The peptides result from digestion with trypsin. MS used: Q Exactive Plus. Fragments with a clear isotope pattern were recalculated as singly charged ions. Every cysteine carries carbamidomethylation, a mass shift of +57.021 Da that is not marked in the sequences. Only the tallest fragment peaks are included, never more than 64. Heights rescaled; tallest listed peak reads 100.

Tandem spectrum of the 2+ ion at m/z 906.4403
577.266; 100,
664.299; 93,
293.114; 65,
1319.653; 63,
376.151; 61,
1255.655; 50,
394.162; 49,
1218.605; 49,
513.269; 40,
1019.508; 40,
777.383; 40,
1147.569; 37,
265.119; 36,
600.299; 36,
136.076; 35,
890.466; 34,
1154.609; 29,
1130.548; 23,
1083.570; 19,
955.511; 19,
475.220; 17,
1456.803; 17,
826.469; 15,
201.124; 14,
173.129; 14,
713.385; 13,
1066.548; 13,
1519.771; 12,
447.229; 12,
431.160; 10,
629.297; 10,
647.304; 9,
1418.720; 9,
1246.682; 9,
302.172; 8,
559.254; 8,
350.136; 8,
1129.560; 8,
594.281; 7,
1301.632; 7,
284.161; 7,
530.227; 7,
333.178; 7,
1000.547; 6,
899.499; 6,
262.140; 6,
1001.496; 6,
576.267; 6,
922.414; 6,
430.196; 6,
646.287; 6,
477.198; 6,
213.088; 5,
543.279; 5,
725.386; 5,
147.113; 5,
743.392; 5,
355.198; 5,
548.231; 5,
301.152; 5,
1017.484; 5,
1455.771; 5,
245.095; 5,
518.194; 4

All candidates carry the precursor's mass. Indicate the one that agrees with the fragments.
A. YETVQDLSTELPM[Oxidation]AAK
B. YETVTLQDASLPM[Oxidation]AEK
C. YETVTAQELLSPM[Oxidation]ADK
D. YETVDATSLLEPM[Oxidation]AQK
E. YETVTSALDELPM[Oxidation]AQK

C
Count the b and y ions that match: 6 for A, 8 for B, 17 for C, 6 for D and 8 for E.

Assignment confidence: 99%
Labelled peaks: 136.076 is Imm-Y, 147.113 is y1, 173.129 is int TV-CO, 201.124 is int TV, 245.095 is int PM[Oxidation], 262.140 is y2, 265.119 is a2, 284.161 is int TVT-H2O, 293.114 is b2, 301.152 is int TAQ, 302.172 is int TVT, 333.178 is y3, 376.151 is b3-H2O, 394.162 is b3, 430.196 is int TAQE, 431.160 is int PM[Oxidation]AD, 475.220 is b4-H2O, 513.269 is y5-CH4SO, 559.254 is y5-H2O, 576.267 is b5-H2O, 577.266 is y5, 594.281 is b5, 600.299 is y6-CH4SO, 646.287 is y6-H2O, 647.304 is b6-H2O, 664.299 is y6, 713.385 is y7-CH4SO, 777.383 is y7, 826.469 is y8-CH4SO, 890.466 is y8, 922.414 is b8, 955.511 is y9-CH4SO, 1001.496 is y9-H2O, 1017.484 is b9-H2O, 1019.508 is y9, 1083.570 is y10-CH4SO, 1129.560 is y10-H2O, 1147.569 is y10, 1154.609 is y11-CH4SO, 1218.605 is y11, 1255.655 is y12-CH4SO, 1301.632 is y12-H2O, 1319.653 is y12, 1418.720 is y13, 1455.771 is y14-CH4SO, 1519.771 is y14